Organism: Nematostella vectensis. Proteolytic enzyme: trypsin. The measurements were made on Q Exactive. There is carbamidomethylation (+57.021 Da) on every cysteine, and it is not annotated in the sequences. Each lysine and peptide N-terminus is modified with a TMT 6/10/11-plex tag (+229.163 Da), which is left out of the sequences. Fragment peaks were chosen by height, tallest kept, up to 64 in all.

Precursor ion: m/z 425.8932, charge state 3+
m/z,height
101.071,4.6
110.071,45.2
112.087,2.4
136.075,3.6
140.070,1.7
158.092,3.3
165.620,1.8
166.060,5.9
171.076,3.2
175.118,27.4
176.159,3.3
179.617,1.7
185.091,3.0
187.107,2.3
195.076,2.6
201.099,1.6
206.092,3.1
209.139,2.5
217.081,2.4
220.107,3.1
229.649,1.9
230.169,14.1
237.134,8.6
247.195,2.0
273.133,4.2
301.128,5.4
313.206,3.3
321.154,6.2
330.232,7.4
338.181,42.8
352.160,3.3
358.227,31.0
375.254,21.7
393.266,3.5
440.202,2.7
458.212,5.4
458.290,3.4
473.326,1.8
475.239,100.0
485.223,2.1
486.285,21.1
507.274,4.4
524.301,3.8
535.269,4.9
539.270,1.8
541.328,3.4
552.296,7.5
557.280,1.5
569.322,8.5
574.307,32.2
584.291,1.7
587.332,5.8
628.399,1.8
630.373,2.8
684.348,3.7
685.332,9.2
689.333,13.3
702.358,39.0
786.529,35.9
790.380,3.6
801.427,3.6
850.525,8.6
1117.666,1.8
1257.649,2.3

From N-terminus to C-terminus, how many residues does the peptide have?
8 residues in total.

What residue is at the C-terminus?
R = arginine.

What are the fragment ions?
y3 at 475.239, immonium H at 110.071, y2 at 338.181, b4 at 702.358, y4 at 574.307, b1 at 358.227, y1 at 175.118, b2 at 486.285, whole tag at 230.169, y5 at 689.333, b4-NH3 at 685.332, int(VH) at 237.134, b3-H2O at 569.322, a1 at 330.232, y2-NH3 at 321.154, b3 at 587.332, y3-NH3 at 458.212, int(HY) at 301.128, immonium Q at 101.071, int(HY-CO) at 273.133, b4-H2O at 684.348, y6 at 790.380, immonium Y at 136.075, b5 at 801.427, a2 at 458.290, y1-NH3 at 158.092, int(DVH) at 352.160, int(VH-CO) at 209.139, int(TD) at 217.081, immonium R-NH3 at 112.087, y4-NH3 at 557.280

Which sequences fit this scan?
QQTDVHYR
Posterior probability: 99%

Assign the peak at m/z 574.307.
m/z 574.307 = y4; the last 4 residues (VHYR), charge 1+.

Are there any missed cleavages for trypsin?
No missed sites.

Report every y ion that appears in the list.
y1, y2, y3, y4, y5 and y6.

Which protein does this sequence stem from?
C2 domain-containing protein (NEMVEDRAFT_v1g86315, A7RLZ1), residues 1762 to 1769.